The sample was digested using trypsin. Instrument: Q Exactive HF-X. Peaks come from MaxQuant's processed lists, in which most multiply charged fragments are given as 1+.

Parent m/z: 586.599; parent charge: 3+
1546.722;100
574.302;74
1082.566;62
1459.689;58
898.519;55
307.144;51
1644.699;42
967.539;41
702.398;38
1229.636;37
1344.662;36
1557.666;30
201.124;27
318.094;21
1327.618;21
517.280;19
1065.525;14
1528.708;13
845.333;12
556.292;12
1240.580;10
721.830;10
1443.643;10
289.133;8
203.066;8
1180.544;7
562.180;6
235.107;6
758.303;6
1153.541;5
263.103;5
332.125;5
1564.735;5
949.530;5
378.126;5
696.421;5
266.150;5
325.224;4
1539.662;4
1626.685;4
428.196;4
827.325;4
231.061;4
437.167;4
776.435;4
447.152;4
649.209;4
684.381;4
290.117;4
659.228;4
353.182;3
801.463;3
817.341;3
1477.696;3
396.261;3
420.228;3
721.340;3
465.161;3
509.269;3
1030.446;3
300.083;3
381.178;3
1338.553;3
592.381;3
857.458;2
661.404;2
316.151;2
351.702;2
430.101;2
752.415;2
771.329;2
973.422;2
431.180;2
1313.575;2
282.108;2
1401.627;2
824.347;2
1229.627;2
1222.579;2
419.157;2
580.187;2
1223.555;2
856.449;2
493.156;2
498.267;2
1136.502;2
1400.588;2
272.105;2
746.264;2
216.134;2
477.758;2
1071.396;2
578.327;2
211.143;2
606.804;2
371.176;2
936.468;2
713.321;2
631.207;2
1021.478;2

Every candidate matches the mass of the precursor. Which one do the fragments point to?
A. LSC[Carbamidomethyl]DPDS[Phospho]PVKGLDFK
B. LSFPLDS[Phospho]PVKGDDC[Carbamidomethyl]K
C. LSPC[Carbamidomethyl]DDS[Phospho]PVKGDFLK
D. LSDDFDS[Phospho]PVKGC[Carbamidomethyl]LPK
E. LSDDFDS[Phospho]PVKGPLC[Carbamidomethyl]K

E
Matched b and y ions by option: 3 for A, 4 for B, 3 for C, 15 for D and 18 for E.

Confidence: 0.99
Peak labels: y_14-H3PO4 (1546.722); y_5 (574.302); y_10-H3PO4 (1082.566); y_13-H3PO4 (1459.689); y_8 (898.519); y_2 (307.144); y_14 (1644.699); y_9-H3PO4 (967.539); y_6 (702.398); y_11-H3PO4 (1229.636); y_12-H3PO4 (1344.662); y_13 (1557.666); b_2 (201.124); int SDD (318.094); y_11 (1327.618); y_4 (517.280); y_9 (1065.525); b_12-H3PO4 (1240.580); y_12++ (721.830); y_2-H2O (289.133); int SD (203.066); y_10 (1180.544); int DF-CO (235.107); int DF (263.103); int PVK (325.224); y_13-H2O (1539.662); y_14-H2O (1626.685); int GPLC[Carbamidomethyl] (428.196); int DD (231.061); y_2-NH3 (290.117); y_7 (801.463); int KGPL (396.261); y_3 (420.228); int SDDF (465.161); int SDD-H2O (300.083); b_12 (1338.553); int PVKGPL (592.381); b_3 (316.151); y_6++ (351.702); int FDS[Phospho] (430.101); b_4 (431.180); int DDFD (493.156); int PL (211.143); int PLC[Carbamidomethyl] (371.176)